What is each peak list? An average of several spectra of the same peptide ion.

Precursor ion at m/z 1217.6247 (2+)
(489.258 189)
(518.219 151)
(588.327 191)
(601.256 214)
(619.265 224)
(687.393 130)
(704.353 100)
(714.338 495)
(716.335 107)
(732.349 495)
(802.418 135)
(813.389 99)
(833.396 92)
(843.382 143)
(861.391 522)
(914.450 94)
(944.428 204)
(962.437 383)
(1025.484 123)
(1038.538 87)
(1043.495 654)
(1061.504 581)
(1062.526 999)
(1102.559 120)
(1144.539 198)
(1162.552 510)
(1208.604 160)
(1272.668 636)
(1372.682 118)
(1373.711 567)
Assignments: y4+ at 489.258; y5+ +V at 588.327; y6+ +V at 687.393; y7+ +D at 802.418; y9+ +PY at 1062.526; y11+ +PI at 1272.668; y12+ +T at 1373.711; y20++ at 1102.559; b5+ at 518.219; b6+ +T at 619.265; b7+ +I at 732.349; b8+ +E at 861.391; b9+ +T at 962.437; b10+ +V at 1061.504; b11+ +T at 1162.552; b13+ +PI at 1372.682; b6-H2O+ at 601.256; b7-H2O+ at 714.338; b8-H2O+ at 843.382; b9-H2O+ at 944.428; b10-H2O+ at 1043.495; b11-H2O+ at 1144.539; a7+ at 704.353; a8+ at 833.396; parent-H2O++ at 1208.604
Likeliest peptide: MVEGTTIETVTPIPYDVVNDLK [99%]
Mods: none
Theoretical neutral mass: 2433.2349 Da
Cleavages seen: 13 of 21
Stretches of unproven order: M1-V2, E3-T5, P12-I13, P14-Y15, N19-K22

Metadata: Sample: Zea mays. Fragmentation was carried out by CID.